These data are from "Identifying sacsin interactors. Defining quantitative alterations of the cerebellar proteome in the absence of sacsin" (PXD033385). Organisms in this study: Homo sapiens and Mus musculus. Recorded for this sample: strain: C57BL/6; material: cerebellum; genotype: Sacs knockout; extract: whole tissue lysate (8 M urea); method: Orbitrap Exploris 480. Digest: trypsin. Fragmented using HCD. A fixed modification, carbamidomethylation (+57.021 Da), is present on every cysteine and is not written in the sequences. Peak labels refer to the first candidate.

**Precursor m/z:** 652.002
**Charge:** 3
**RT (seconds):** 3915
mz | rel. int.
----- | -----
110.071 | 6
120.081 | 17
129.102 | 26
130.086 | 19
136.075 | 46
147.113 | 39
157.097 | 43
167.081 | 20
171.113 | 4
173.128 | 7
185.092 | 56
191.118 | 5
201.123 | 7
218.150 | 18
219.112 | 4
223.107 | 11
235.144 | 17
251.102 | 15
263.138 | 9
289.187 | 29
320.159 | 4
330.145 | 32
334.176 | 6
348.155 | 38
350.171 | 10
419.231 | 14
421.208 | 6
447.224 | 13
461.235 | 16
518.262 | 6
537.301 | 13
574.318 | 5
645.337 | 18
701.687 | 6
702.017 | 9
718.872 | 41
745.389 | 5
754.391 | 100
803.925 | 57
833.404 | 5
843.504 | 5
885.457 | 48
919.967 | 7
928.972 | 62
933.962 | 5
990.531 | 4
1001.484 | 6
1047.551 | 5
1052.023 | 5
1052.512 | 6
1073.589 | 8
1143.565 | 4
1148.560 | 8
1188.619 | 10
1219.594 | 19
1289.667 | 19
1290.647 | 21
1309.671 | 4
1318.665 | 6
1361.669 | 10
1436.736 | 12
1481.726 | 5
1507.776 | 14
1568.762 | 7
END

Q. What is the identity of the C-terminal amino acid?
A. K (lysine).

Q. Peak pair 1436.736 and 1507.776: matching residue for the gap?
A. A gap of 71.040 fits alanine (A), residue mass 71.037.

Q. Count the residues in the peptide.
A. The peptide has 18 residues.

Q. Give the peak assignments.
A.
147.113 y1
218.150 y2
289.187 y3
461.235 y5
574.318 y6
843.504 y8
1073.589 y10
537.301 y10++
1188.619 y11
1289.667 y12
645.337 y12++
1436.736 y13
718.872 y13++
1507.776 y14
754.391 y14++
803.925 y15++
885.457 y16++
928.972 y17++
185.092 b2
348.155 b3
447.224 b4
518.262 b5
833.404 b15++
129.102 y1-H2O
130.086 y1-NH3
201.123 y2-NH3
745.389 y14-H2O++
919.967 y17-H2O++
167.081 b2-H2O
330.145 b3-H2O
157.097 a2
320.159 a3
419.231 a4
171.113 internal VA
191.118 internal AF-CO
219.112 internal AF
223.107 internal SY-CO
235.144 internal YV-CO
251.102 internal SY
263.138 internal YV
334.176 internal YVA
350.171 internal SYV
421.208 internal SYVA
120.081 imm F
136.075 imm Y

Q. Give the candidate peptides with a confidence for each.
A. {"PSYVAFTDTERLIGDAAK": "99%"}

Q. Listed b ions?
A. b2, b3, b4, b5 and b15.

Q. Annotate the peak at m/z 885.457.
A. m/z 885.457 is identified as y16++, representing the last 16 residues (YVAFTDTERLIGDAAK), charge 2+.

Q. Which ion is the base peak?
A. m/z 754.391: y14++, the last 14 residues (AFTDTERLIGDAAK), charge 2+.

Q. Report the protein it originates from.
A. Heat shock-related 70 kDa protein 2 (HSPA2, P54652, Homo sapiens), residues 40 to 57; it is shared, with other genes numbering 12.